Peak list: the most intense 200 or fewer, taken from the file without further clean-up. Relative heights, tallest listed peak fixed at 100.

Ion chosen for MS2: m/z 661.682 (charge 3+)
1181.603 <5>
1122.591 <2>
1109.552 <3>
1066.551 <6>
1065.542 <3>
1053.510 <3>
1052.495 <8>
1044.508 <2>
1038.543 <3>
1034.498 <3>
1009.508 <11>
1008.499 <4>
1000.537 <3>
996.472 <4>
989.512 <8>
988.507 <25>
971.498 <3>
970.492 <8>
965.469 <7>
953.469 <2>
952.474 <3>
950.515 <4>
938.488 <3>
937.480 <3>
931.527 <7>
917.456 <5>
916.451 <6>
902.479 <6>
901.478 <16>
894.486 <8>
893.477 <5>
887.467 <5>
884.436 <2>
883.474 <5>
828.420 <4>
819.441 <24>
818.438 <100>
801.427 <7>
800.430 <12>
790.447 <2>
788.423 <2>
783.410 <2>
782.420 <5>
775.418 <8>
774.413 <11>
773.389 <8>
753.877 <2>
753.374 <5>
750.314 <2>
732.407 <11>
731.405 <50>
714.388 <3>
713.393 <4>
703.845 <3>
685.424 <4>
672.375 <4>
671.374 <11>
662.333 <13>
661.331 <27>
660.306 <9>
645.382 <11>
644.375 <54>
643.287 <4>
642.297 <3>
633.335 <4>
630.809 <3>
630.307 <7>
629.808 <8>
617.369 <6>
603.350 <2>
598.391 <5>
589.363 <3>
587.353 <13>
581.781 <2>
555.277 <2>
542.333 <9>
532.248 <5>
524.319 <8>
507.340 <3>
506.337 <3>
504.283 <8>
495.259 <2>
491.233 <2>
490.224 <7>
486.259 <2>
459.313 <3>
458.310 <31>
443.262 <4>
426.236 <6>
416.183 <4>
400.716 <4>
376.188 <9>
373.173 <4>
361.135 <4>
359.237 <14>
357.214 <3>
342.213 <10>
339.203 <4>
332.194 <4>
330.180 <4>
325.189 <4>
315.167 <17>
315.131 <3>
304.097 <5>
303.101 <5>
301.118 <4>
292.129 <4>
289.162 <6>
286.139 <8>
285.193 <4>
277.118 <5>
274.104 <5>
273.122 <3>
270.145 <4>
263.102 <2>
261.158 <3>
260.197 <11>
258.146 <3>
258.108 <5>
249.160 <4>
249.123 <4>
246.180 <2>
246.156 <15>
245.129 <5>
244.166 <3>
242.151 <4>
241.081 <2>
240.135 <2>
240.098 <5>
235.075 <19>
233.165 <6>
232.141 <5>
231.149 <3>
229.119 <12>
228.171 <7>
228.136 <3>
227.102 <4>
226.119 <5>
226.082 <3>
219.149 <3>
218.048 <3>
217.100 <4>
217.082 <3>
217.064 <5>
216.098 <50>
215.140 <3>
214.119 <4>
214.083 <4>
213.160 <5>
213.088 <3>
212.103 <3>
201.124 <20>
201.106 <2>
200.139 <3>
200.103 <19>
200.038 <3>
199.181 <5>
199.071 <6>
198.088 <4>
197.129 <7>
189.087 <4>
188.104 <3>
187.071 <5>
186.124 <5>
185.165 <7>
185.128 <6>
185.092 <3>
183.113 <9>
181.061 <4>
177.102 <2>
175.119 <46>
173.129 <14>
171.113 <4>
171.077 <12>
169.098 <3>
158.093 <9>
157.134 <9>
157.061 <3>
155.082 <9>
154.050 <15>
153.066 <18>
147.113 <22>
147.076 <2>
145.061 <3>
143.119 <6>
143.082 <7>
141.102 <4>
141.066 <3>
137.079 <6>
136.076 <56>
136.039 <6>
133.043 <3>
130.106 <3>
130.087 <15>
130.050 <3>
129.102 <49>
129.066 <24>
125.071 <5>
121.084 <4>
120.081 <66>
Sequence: TNVKVEFLSM[Oxidation]SSGEVLAR, high, 99%
Modified residues: oxidation on M10
Molecular formula: C85H143N23O29S
Calculated mass: 1982.0143 Da
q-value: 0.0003
Protein: ABC transporter, periplasmic substrate-binding protein (TDE_0386, Q73QQ7)
Protein positions: 55-72
Protein's organism: Treponema denticola
Precursor neutral mass: 1982.024 Da
Order not shown by the fragments: T1-N2, M10-S11
Annotated peaks:
- y1, 175.119
- y2, 246.156
- y3, 359.237
- y4, 458.310
- y5, 587.353
- y6, 644.375
- y7, 731.405
- y9, 965.469
- y10, 1052.495
- b2, 216.098
- b3, 315.167
- b4, 443.262
- b5, 542.333
- b6, 671.374
- b7, 818.438
- b8, 931.527
- y1-NH3, 158.093
- y3-NH3, 342.213
- y7-H2O, 713.393
- y9-CH4SO, 901.478
- y10-CH4SO, 988.507
- y10-H2O, 1034.498
- b2-H2O, 198.088
- b2-NH3, 199.071
- b4-NH3, 426.236
- b5-H2O, 524.319
- b7-H2O, 800.430
- b7-H2O²⁺, 400.716
- b9-H2O, 1000.537
- a2, 188.104
- a7, 790.447
- internal-SG, 145.061
- internal-LA-CO, 157.134
- internal-LS-CO, 173.129
- internal-LS-H2O, 183.113
- internal-LA, 185.128
- internal-VL-CO, 185.165
- internal-NV-CO, 186.124
- internal-GE, 187.071
- internal-LS, 201.124
- internal-VL, 213.160
- internal-NV, 214.119
- internal-SM[Oxidation]-H2O, 217.064
- internal-VK, 228.171
- internal-VE, 229.119
- internal-FL-CO, 233.165
- internal-SM[Oxidation], 235.075
- internal-EF-CO, 249.123
- internal-FL, 261.158
- internal-SGE, 274.104
- internal-EF, 277.118
- internal-GEV, 286.139
- internal-KVE-H2O, 339.203
- internal-KVE, 357.214
- internal-SSGE, 361.135
- internal-SGEV, 373.173
- internal-VEF, 376.188
- internal-KVEF, 504.283
- immonium F, 120.081
- immonium F+i, 121.084
- b2+i, 217.100
- y4+i, 459.313
- y6+i, 645.382
- b6+i, 672.375
- y7+i, 732.407
- b7-H2O+i, 801.427
- b7+i, 819.441
- y9-CH4SO+i, 902.479
- y10-CH4SO+i, 989.512

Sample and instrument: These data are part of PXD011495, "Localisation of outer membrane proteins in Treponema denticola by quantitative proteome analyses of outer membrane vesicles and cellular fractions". Species sampled: Treponema denticola ATCC 35405. SDS-PAGE for 6 min, in-gel trypsin digestion, Orbitrap (Q Exactive) LC-MS/MS, label-free quantification with MaxQuant. The sample: strain: ATCC 35405. Proteins were cut into peptides with trypsin. Setup: Q Exactive, HCD.